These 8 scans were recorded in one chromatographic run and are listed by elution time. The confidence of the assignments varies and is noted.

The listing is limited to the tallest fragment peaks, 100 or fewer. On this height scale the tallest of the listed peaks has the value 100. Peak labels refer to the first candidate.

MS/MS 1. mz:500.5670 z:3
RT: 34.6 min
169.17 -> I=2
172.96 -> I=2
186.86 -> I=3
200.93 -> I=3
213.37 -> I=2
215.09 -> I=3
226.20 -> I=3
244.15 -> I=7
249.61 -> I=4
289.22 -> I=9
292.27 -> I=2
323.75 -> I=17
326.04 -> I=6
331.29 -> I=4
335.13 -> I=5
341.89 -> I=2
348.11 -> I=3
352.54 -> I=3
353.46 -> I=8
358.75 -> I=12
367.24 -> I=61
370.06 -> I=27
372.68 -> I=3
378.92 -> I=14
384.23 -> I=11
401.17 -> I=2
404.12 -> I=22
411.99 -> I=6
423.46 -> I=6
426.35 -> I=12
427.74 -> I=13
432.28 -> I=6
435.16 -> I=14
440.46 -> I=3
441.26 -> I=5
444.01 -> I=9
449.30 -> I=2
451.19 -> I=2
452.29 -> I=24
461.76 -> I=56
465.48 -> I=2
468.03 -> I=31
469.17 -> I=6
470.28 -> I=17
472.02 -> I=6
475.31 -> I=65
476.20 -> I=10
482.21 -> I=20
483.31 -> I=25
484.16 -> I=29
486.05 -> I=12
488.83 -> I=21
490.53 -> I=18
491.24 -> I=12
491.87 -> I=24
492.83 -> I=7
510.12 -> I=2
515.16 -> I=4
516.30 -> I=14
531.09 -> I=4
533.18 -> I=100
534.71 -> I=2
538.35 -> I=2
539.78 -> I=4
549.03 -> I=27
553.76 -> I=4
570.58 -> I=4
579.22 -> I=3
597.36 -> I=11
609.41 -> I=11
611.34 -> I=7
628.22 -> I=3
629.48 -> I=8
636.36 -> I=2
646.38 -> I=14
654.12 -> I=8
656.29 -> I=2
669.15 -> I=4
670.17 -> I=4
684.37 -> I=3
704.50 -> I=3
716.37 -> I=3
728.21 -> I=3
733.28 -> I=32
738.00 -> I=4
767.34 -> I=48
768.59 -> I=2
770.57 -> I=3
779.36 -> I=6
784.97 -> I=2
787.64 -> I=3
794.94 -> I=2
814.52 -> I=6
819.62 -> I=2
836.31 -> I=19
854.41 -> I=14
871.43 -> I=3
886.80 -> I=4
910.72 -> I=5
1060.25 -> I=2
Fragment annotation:
- 289.22: y2 +NR
- 404.12: y3 +D
- 533.18: y4 +E
- 646.38: y5 +L
- 323.75: y5^2
- 733.28: y6 +S
- 367.24: y6^2
- 452.29: y8^2 +GI
- 244.15: b2 +RS
- 510.12: b4 +S(+79.97)V
- 767.34: b7 +SGI
- 384.23: b7^2
- 854.41: b8 +S
- 427.74: b8^2
- 484.16: b9^2 +L
- 549.03: b10^2 +E
- 515.16: y4-18
- 579.22: b5-18
- 335.13: b7-98^2
- 836.31: b8-18
- 378.92: b8-98^2
- 435.16: b9-98^2
- 475.31: b9-18^2
- 482.21: a4
- 597.36: b11-18^2 or b5
- 654.12: b6 or b12-18^2
- 468.03: p-98^3
Likeliest peptide: RSS(+79.97)VSGISLEDNR
Reliability: leaning, 80%
Lower-ranked matches: RSSVS(+79.97)GISLEDNR (doubtful, 10%); RS(+79.97)SVSGISLEDNR (doubtful, 5%)
Positional isomers that this scan does not fully resolve.

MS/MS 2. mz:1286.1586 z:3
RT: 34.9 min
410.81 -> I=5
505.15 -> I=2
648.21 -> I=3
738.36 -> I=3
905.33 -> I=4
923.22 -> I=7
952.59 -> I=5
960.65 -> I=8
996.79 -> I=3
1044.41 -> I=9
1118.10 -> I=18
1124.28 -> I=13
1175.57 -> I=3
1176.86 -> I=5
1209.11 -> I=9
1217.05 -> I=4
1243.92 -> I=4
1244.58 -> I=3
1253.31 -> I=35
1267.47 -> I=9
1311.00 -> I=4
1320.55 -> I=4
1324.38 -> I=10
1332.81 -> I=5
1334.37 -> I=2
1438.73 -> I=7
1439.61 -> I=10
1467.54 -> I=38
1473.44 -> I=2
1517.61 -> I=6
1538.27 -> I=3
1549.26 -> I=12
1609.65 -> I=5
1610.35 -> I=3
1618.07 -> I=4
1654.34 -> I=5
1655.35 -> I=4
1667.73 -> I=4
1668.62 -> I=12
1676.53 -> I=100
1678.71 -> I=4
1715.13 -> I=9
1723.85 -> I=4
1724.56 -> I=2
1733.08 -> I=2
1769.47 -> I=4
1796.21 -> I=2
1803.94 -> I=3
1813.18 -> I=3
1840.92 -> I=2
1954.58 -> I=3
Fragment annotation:
- 738.36: y7
- 1473.44: y14
- 1044.41: y20^2
- 1124.28: y21^2 +C(+57.02)
- 1253.31: y23^2 +QE
- 1467.54: y27^2
- 1549.26: y28^2 +Y
- 1676.53: y31^2 +PGT
- 1118.10: y31^3
- 1733.08: y32^2 +L
- 1813.18: y33^2 +C(+57.02)
- 1209.11: y33^3
- 505.15: b4
- 1609.65: b14
- 1954.58: b17 +C(+57.02)QG
- 1667.73: y31-18^2
- 1668.62: y31-17^2
- 905.33: b8-18
- 1334.37: b12-18
Likeliest peptide: AC(+57.02)C(+57.02)LPGTYGPDC(+57.02)QEC(+57.02)QGGSERPC(+57.02)SGNGYC(+57.02)SGDGSR
Reliability: fairly confident, 90%
Molecular formula: C148H226N50O60S6; Precursor error: +1.2 ppm; Order taken from the database: A1-C2, P5-T7, G9-C12, Q13-E14, Q16-G17, G18-R21, P22-Y28, C29-R35

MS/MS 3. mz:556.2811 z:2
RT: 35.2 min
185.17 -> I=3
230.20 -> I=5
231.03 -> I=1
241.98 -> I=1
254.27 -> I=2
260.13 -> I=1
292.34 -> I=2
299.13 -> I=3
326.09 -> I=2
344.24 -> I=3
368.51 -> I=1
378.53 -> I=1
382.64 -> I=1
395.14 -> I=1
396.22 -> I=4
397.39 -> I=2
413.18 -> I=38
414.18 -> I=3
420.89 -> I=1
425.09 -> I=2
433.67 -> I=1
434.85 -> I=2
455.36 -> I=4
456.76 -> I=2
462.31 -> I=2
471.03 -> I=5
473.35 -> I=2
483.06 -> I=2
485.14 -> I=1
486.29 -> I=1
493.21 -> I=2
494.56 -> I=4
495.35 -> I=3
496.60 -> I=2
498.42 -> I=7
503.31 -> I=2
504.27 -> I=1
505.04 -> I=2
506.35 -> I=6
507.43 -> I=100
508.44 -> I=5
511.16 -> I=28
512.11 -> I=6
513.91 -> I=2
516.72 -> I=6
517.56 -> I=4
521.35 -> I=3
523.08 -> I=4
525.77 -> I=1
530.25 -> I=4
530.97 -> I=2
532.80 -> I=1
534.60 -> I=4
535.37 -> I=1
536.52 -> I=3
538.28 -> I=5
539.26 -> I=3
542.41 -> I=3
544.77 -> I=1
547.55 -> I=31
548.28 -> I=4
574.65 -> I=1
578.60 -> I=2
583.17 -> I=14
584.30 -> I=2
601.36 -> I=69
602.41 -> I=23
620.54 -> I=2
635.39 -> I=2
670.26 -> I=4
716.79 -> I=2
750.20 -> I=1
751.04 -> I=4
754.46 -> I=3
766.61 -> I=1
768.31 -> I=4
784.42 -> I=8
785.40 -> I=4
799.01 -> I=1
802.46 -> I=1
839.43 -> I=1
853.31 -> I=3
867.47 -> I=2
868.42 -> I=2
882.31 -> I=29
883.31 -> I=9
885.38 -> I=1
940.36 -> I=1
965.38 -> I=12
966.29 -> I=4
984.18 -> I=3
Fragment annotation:
- 601.36: y5
- 768.31: y6 +S(+79.97)
- 882.31: y7 +N
- 230.20: b2 +TK
- 344.24: b3 +N
- 511.16: b4 +S(+79.97)
- 965.38: b8
- 670.26: y6-98
- 784.42: y7-98
- 413.18: b4-98
- 754.46: b7-98
- 867.47: b8-98
- 507.43: p-98^2
- 547.55: p-18^2
- 414.18: b4-98 iso1
- 512.11: b4 iso1
- 602.41: y5 iso1
- 785.40: y7-98 iso1
- 883.31: y7 iso1
- 966.29: b8 iso1
Likeliest peptide: TKNS(+79.97)PPFLK
Reliability: confident, 99%
Molecular formula: C48H79N12O16P; Precursor error: +0.2 ppm; Order taken from the database: T1-K2, P5-L8

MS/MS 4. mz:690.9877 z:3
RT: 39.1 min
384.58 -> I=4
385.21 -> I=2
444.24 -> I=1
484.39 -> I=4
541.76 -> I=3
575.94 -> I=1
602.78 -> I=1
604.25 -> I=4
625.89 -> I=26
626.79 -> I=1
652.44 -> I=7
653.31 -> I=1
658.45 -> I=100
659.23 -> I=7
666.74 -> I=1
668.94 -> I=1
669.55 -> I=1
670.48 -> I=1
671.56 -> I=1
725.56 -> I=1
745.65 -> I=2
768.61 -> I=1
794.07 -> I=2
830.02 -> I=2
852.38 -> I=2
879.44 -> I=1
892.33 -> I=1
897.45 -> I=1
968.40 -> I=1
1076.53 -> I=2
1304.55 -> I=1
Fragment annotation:
- 541.76: y10^2
- 484.39: b4
- 745.65: y14-98^2
- 1076.53: b10-98
- 1304.55: b12-98
- 658.45: p-98^3
Likeliest peptide: RLVDS(+79.97)DGS(+79.97)LAEVPKEAPK
Reliability: confident, 99%
Molecular formula: C82H141N23O35P2; Precursor error: -1.1 ppm; Order taken from the database: R1-D4, S5-S8, L9-K18

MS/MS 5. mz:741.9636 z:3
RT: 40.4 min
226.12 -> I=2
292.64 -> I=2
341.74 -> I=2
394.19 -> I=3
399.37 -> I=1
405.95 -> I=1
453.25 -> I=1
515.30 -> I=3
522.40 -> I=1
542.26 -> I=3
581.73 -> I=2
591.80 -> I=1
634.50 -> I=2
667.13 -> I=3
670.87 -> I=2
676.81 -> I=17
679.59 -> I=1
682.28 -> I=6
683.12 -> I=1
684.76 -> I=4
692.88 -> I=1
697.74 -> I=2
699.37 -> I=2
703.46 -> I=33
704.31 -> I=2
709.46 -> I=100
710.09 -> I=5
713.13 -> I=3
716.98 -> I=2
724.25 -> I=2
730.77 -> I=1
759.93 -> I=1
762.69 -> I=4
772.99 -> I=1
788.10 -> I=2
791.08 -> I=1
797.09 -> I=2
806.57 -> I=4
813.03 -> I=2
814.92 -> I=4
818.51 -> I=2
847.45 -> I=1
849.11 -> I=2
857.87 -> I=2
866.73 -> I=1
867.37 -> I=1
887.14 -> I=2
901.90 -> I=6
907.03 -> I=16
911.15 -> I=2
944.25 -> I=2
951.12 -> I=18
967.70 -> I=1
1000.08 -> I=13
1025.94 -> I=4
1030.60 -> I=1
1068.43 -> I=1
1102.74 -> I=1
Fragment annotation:
- 515.30: y4
- 682.28: y5 +S(+79.97)
- 907.03: y14^2
- 1000.08: y15^2 +W
- 292.64: y5-98^2
- 951.12: y15-98^2
- 394.19: b3-18
- 542.26: b9-98^2
- 806.57: b13-98^2
- 709.46: p-98^3
- 683.12: y5 iso1
Likeliest peptide: KPWS(+79.97)QC(+57.02)PGC(+57.02)VFDS(+79.97)PKDR
Reliability: confident, 99%
Molecular formula: C89H136N26O33P2S2; Precursor error: +0.4 ppm; Order taken from the database: K1-P2, S4-D12, P14-R17

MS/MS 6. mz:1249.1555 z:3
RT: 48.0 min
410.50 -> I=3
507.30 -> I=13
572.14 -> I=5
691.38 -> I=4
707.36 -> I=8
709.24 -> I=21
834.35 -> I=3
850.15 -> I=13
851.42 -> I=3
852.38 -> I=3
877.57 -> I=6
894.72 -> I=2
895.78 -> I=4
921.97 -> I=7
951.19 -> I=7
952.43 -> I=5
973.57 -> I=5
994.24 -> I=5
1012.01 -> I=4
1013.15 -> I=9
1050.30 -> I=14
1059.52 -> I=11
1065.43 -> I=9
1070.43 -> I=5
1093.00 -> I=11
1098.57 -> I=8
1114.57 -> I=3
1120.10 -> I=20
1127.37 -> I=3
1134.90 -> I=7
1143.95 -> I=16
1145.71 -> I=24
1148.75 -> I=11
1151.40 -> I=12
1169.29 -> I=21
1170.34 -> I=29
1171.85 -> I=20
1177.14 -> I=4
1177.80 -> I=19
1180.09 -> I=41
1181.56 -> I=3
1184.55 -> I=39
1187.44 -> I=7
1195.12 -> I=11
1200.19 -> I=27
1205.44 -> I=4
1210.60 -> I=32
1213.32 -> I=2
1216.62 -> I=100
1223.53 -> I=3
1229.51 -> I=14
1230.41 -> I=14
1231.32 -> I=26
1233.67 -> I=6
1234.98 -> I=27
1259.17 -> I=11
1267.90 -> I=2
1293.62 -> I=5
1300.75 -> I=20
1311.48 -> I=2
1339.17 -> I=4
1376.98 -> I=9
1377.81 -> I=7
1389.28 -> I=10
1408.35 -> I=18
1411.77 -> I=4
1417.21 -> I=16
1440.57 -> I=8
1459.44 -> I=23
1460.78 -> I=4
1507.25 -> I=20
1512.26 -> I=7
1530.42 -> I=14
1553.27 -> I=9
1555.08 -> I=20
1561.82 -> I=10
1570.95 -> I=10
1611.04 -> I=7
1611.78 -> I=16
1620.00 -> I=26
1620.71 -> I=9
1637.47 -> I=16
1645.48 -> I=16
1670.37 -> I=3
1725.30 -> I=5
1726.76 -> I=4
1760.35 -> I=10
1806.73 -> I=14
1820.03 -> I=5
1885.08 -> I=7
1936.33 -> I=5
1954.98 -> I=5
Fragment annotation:
- 709.24: y7
- 1259.17: y12
- 1459.44: y14 +SI
- 1530.42: y15 +A
- 1645.48: y16 +D
- 1012.01: y19^2 +DFD
- 1120.10: y21^2 +ES
- 1169.29: y22^2 +V
- 1180.09: b9
- 1408.35: b11 +LD
- 1507.25: b12 +V
- 1143.95: b19^2
- 1187.44: b20^2 +S
- 1300.75: b22^2 +IN
- 1013.15: b26^3
- 1620.00: b28^2 +SD
- 1127.37: y11-18
- 1555.08: y29-98^2
- 1059.52: b18-98^2
- 1234.98: b21-18^2
- 1376.98: b24-98^2
- 1570.95: b28-98^2
- 1611.04: b28-18^2
- 1195.12: b10-98 or b21-98^2
- 1417.21: b24-18^2 or b24-17^2
- 1760.35: y17 or y32-98^2
- 1216.62: p-98^3
Likeliest peptide: KRSS(+79.97)S(+79.97)EDDDLDVESDFDDASINSYSVSDGSTSR
Reliability: doubtful, 20%
Lower-ranked matches: KRS(+79.97)SS(+79.97)EDDDLDVESDFDDASINSYSVSDGSTSR (doubtful, 20%); KRS(+79.97)S(+79.97)SEDDDLDVESDFDDASINSYSVSDGSTSR (doubtful, 15%); KRS(+79.97)SSEDDDLDVES(+79.97)DFDDASINSYSVSDGSTSR (doubtful, 15%)
Positional isomers that this scan does not fully resolve.

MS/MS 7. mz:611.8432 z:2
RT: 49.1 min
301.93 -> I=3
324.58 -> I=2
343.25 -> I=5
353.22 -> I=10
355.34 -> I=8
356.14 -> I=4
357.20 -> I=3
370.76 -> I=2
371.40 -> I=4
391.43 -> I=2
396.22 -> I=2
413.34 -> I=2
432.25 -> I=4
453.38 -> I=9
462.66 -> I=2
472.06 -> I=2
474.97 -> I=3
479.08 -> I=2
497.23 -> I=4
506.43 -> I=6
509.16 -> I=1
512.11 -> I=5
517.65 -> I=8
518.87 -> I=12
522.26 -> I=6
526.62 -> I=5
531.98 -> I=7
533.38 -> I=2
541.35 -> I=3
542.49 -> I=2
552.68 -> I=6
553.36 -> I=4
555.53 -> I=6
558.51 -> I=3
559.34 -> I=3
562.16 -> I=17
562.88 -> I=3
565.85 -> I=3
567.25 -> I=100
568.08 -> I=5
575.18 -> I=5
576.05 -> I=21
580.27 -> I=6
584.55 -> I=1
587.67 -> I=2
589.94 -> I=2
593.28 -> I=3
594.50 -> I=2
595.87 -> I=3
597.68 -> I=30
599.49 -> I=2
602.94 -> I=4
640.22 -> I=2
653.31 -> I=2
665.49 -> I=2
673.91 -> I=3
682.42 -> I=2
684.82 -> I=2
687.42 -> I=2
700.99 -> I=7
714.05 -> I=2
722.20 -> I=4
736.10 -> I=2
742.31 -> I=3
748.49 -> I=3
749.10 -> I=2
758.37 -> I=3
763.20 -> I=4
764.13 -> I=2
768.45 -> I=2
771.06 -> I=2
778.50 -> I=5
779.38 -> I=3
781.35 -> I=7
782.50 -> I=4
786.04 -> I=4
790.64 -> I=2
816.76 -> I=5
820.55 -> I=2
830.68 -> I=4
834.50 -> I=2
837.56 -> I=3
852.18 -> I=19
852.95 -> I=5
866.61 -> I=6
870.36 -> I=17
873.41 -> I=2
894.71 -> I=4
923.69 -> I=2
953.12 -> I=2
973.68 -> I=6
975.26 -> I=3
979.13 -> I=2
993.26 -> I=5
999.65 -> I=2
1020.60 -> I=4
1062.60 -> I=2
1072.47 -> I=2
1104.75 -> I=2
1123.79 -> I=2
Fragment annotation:
- 353.22: b4-18 or y3-18
Likeliest peptide: LSIGIALIAGS(+79.97)K
Reliability: leaning, 70%
Lower-ranked matches: LS(+79.97)IGIALIAGSK (doubtful, 20%)
Positional isomers that this scan does not fully resolve.

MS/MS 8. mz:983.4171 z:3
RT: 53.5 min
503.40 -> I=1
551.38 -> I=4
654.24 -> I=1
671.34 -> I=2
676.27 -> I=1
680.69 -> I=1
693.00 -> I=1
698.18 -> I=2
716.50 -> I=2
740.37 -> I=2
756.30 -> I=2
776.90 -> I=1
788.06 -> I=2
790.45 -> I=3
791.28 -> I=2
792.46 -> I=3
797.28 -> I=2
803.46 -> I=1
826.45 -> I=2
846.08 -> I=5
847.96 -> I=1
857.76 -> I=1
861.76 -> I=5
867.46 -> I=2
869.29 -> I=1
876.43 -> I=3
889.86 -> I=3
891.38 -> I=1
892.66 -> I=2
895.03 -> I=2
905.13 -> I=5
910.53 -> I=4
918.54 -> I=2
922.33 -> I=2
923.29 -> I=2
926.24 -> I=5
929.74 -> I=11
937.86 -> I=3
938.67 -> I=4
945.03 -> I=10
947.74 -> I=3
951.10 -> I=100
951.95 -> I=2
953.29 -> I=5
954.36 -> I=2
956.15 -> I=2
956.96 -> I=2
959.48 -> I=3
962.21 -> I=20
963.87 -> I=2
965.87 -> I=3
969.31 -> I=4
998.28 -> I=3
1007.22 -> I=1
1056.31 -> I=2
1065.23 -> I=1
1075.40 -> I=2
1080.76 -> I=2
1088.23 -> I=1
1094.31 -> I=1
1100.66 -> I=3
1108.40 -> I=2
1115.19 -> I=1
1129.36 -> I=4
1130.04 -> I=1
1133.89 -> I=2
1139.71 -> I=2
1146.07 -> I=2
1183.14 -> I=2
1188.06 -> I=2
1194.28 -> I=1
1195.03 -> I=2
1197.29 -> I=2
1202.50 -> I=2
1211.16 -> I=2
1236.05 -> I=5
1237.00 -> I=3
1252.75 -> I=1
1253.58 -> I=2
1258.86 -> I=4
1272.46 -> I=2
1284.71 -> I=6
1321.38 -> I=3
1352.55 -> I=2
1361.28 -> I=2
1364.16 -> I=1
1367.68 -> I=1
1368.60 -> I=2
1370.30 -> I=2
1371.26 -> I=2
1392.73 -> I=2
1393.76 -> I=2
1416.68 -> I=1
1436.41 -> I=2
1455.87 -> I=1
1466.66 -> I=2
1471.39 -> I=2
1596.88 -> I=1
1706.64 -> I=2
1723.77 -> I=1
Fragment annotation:
- 1466.66: y12
- 790.45: y13^2 +L
- 876.43: y15^2 +GD
- 1211.16: y20^2
- 1284.71: y21^2 +M(+15.99)
- 953.29: b7
- 846.08: b14^2
- 910.53: b15^2 +E
- 1080.76: b18-98^2
- 951.10: p-98^3
- 954.36: b7 iso1
Likeliest peptide: RGS(+79.97)M(+15.99)FYDEDGDLAHEFYEETIVTK
Reliability: confident, 98%
Molecular formula: C126H183N30O48PS; Precursor error: +1.2 ppm; Order taken from the database: R1-S3, F5-D7, E8-D9, G10-D11, A13-H14, F16-K24

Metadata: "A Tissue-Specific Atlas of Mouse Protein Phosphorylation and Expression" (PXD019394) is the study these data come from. Sample organism: Mus musculus. enzyme=trypsin. These are CID spectra acquired on LTQ Orbitrap. Expect fragment mass errors of up to 0.5 m/z.